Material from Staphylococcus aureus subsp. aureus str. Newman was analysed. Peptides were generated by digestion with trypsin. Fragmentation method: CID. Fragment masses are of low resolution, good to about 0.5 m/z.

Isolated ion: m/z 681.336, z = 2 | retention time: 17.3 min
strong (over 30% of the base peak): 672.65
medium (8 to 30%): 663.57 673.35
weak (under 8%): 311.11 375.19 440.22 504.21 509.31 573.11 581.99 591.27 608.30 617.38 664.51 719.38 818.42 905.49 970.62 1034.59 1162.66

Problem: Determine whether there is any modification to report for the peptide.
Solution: No, there is none to report.

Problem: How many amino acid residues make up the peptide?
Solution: 12 amino acid residues.

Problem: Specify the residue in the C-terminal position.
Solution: Arginine, R.

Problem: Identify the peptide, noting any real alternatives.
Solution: QAQESVKSEAER
Reliability: almost certain

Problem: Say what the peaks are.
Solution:
311.11  b3-NH3
375.19  y3
440.22  b4-NH3
504.21  y4
581.99  y10++
591.27  y5
672.65  precursor-H2O++
719.38  y6
905.49  y8